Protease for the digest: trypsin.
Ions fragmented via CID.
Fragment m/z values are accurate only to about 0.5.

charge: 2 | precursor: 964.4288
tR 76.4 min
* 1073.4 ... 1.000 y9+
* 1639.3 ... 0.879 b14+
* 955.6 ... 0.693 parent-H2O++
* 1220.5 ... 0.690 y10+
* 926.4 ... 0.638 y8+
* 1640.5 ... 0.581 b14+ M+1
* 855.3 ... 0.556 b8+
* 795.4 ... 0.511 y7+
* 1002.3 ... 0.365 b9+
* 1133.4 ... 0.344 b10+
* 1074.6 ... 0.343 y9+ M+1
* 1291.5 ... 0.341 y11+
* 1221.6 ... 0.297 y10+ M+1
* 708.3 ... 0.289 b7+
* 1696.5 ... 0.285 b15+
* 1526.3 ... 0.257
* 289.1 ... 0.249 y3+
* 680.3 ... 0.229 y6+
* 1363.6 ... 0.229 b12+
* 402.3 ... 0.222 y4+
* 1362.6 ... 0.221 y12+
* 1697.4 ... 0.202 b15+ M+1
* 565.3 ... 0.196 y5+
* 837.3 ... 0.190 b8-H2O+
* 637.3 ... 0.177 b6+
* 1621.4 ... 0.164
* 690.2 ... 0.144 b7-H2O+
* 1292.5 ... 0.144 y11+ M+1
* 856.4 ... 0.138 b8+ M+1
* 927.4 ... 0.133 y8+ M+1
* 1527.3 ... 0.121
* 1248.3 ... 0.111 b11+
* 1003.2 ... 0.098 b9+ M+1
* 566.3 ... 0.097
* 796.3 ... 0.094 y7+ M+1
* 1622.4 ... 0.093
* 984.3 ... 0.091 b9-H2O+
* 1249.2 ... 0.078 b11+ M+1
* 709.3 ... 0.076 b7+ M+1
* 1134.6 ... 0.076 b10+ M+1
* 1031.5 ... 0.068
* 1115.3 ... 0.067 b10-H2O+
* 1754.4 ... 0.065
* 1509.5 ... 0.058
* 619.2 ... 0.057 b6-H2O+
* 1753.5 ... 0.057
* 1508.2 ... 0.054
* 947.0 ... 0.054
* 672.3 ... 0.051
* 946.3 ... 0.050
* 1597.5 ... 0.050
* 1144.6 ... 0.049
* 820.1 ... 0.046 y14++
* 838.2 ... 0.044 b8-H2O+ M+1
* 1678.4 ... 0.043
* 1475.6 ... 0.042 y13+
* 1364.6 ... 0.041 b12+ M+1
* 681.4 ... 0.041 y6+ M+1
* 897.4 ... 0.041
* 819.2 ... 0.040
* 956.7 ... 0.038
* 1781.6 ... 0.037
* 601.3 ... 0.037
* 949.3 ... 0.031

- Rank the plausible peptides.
  SSDYLAAFFMDDYIGGR
Certainty: secure, 99%

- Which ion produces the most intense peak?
  mz=1073.4; ion=y9+; description=the last 9 residues (FMDDYIGGR), charge 1+

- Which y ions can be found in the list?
  y3, y4, y5, y6, y7, y8, y9, y10, y11, y12, y13 and y14.